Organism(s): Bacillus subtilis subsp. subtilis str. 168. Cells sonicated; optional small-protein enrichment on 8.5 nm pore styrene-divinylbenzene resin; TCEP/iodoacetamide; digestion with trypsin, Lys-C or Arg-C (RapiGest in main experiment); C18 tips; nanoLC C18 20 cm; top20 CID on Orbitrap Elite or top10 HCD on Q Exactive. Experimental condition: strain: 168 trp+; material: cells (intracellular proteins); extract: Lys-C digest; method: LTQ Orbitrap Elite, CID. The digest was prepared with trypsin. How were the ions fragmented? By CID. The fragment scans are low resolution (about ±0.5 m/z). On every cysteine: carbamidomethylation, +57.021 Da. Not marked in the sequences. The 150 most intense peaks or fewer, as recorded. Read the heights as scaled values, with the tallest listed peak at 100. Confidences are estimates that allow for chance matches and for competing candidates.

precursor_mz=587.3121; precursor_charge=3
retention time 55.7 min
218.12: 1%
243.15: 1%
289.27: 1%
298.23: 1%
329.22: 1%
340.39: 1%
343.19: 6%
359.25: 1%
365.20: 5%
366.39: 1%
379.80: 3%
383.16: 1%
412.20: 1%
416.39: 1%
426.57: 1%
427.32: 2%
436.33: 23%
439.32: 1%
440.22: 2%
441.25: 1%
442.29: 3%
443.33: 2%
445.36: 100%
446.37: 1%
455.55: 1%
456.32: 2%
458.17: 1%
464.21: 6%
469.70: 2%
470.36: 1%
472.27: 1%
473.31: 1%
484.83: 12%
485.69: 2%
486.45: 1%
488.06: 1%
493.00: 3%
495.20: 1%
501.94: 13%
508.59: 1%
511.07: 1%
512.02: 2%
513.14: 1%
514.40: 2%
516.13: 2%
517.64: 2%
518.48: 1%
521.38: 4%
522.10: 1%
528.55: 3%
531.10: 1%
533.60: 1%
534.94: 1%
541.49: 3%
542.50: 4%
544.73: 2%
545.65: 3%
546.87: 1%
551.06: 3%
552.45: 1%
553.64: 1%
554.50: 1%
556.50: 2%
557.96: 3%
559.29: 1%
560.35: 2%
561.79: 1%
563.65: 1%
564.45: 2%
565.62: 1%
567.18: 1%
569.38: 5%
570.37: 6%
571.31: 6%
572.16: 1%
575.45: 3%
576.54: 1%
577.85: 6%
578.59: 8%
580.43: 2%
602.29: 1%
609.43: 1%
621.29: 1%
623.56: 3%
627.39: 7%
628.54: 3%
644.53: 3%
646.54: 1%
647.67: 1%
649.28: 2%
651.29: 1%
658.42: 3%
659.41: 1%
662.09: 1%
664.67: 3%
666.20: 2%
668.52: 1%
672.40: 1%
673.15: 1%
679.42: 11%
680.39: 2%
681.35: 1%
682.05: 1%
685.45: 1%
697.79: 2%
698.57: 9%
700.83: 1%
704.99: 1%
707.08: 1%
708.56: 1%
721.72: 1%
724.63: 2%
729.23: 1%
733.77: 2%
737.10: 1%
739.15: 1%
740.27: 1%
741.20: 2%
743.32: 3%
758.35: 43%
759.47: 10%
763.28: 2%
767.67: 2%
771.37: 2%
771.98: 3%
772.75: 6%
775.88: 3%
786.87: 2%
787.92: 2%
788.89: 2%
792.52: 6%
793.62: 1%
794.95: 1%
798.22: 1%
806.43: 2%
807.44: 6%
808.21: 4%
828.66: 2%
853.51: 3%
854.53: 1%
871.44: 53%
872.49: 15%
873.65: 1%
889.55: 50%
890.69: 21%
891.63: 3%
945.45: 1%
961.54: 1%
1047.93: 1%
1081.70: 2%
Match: PLTDAEMLPLSQVFAK (99%)
Modified residues: none
Elemental formula: C80H130N18O24S
Theoretical neutral mass: 1758.9226 Da
Precursor error: -4.6 ppm
Intensity explained: 62%
Bond coverage: 9 of 15
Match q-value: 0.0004
Protein: ATP synthase subunit delta (atpH, P37811)
Species: Bacillus subtilis
Order not fixed by the main ion series: P1-E6, S11-Q12
Labelled peaks:
  365.20 y3
  366.39 y3 isotope
  436.33 b8 2+ or y8-H2O 2+
  445.36 y8 2+
  464.21 y4
  484.83 b9 2+
  501.94 y9 2+
  541.49 b10 2+
  627.39 b6
  628.54 b6 isotope
  679.42 y6
  680.39 y6 isotope
  698.57 b13 2+
  758.35 b7
  759.47 b7 isotope
  771.98 b14 2+
  792.52 y7
  793.62 y7 isotope
  807.44 b15 2+
  871.44 b8
  872.49 b8 isotope
  889.55 y8
  890.69 y8 isotope